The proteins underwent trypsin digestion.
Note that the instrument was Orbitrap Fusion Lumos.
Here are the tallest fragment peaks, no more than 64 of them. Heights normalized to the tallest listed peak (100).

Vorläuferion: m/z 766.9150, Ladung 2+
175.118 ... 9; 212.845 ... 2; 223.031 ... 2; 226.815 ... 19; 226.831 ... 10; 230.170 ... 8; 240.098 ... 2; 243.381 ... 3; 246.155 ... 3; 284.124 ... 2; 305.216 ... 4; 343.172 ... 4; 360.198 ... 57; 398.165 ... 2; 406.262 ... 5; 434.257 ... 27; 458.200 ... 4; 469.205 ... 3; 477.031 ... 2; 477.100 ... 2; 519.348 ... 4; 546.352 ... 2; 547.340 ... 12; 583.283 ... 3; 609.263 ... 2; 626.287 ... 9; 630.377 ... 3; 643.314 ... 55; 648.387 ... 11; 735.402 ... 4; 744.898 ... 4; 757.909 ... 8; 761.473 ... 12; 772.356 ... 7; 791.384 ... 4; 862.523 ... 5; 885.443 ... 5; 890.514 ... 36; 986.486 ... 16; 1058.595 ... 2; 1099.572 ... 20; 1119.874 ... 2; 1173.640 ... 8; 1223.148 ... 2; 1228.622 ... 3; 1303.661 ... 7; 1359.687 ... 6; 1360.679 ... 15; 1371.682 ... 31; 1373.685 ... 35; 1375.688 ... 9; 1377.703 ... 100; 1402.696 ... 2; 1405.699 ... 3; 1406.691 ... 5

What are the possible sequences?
{"[TMTpro]-EITLEPADNAR": "99%"}

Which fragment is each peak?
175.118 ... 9 y1; 212.845 ... 2 none; 223.031 ... 2 none; 226.815 ... 19 none; 226.831 ... 10 none; 230.170 ... 8 none; 240.098 ... 2 none; 243.381 ... 3 none; 246.155 ... 3 y2; 284.124 ... 2 int(PAD); 305.216 ... 4 cleaved tag; 343.172 ... 4 y3-NH3; 360.198 ... 57 y3; 398.165 ... 2 int(PADN); 406.262 ... 5 a1; 434.257 ... 27 b1; 458.200 ... 4 y4-NH3; 469.205 ... 3 int(PADNA); 477.031 ... 2 none; 477.100 ... 2 none; 519.348 ... 4 a2; 546.352 ... 2 none; 547.340 ... 12 b2; 583.283 ... 3 none; 609.263 ... 2 none; 626.287 ... 9 y6-NH3; 630.377 ... 3 b3-H2O; 643.314 ... 55 y6; 648.387 ... 11 b3; 735.402 ... 4 none; 744.898 ... 4 none; 757.909 ... 8 parent-H2O++; 761.473 ... 12 b4; 772.356 ... 7 y7; 791.384 ... 4 none; 862.523 ... 5 a5; 885.443 ... 5 y8; 890.514 ... 36 b5; 986.486 ... 16 y9; 1058.595 ... 2 b7; 1099.572 ... 20 y10; 1119.874 ... 2 none; 1173.640 ... 8 b8; 1223.148 ... 2 none; 1228.622 ... 3 none; 1303.661 ... 7 none; 1359.687 ... 6 none; 1360.679 ... 15 none; 1371.682 ... 31 none; 1373.685 ... 35 none; 1375.688 ... 9 none; 1377.703 ... 100 none; 1402.696 ... 2 none; 1405.699 ... 3 none; 1406.691 ... 5 none

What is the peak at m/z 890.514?
The peak at m/z 890.514 comes from b5, that is, the first 5 residues (EITLE), charge 1+.

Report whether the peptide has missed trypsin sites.
Missed cleavages: none.